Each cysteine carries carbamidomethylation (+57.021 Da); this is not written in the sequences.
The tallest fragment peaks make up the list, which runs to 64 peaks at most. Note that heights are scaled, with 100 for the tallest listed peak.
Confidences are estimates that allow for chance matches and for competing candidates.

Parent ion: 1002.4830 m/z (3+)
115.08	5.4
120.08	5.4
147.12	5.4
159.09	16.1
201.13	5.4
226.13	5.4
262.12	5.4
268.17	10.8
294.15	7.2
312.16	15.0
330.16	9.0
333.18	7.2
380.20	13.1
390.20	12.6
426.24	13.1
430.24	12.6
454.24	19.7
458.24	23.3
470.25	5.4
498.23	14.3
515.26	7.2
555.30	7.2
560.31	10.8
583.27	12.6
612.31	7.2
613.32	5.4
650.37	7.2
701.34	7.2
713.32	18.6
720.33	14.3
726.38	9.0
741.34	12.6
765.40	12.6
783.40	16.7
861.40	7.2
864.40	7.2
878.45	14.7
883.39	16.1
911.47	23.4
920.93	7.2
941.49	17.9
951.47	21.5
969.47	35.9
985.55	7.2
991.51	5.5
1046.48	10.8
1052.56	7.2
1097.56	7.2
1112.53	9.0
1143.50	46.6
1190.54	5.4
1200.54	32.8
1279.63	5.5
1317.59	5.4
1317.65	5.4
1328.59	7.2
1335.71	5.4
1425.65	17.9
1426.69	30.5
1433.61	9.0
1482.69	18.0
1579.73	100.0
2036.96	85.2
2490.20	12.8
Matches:
* EVTWPIGWPVGGFPGPQGPYYCGIGADK	99%
Modifications: only the fixed ones; Formula: C142H197N33O38S; Intensity explained: 72%; Bond coverage: 18 of 27; From protein: Glutamine synthetase (CEY00_Acc26571, A0A2R6PTZ9); Observed mass: 3004.427 Da; Order taken from the database: E1-W4, P5-I6, P9-V10, G23-I24, A26-K28
Identified fragments:
- y15, 1579.73
- y20, 2036.96
- y10, 1143.50
- b8, 969.47
- y11, 1200.54
- b13, 1426.69
- int PVGGF, 458.24
- b8-H2O, 951.47
- int WPIG, 454.24
- y13 2+, 713.32
- y14, 1482.69
- a8, 941.49
- y13, 1425.65
- b7, 783.40
- W immonium, 159.09
- y8, 883.39
- b3-H2O, 312.16
- b4-H2O, 498.23
- y7, 720.33
- y24, 2490.20
- y4, 390.20
- b7-H2O, 765.40
- int PIG, 268.17
- y6, 560.31
- y9, 1046.48
- b6, 726.38
- y12, 1328.59
- y3, 333.18
- int PIGWPV, 650.37
- y18 2+, 920.93
- b12, 1279.63
- a2, 201.13
- int GGF, 262.12

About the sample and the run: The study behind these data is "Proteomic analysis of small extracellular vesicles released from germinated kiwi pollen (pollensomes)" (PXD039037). The biological material was derived from Actinidia chinensis. EVs pelleted by ultracentrifugation (100000 g) from germination medium, lysed in RIPA, S-trap trypsin digestion, RP-HPLC (C18 microflow) on TripleTOF 6600+, data-dependent acquisition (Top 30). Sample conditions: material: extracellular vesicles from pollen; treatment: germinated pollen; medium: germination medium (10% sucrose, boric acid, calcium nitrate). Digestion protease: trypsin. Instrument used: TripleTOF 6600.